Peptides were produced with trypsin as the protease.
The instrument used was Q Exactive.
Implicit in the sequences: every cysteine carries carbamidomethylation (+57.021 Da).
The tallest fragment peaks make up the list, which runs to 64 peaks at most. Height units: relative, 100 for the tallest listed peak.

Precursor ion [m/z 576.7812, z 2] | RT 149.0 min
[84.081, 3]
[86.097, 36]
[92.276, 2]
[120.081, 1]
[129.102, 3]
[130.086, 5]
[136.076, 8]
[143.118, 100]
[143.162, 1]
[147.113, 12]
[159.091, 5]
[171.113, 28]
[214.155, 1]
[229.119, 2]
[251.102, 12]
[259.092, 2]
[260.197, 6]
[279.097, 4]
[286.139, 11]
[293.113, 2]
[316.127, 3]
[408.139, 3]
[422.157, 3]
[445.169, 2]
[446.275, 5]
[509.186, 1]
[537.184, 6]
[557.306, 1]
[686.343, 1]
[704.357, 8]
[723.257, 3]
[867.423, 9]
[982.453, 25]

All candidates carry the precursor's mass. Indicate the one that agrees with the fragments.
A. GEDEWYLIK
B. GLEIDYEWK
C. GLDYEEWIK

C. The b and y ions that match come to 2 for A, 3 for B and 8 for C.

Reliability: confident
Annotated peaks:
84.081 Imm-K-NH3
86.097 Imm-L/I
129.102 y1-H2O
130.086 y1-NH3
136.076 Imm-Y
143.118 a2
147.113 y1
159.091 Imm-W
171.113 b2
229.119 internal-LD
251.102 internal-DY-CO
259.092 internal-EE
260.197 y2
279.097 internal-DY
286.139 b3
293.113 internal-YE
316.127 internal-EW
408.139 internal-DYE
422.157 internal-YEE
445.169 internal-EEW
446.275 y3
537.184 internal-DYEE
557.306 y4-H2O
686.343 y5-H2O
704.357 y5
867.423 y6
982.453 y7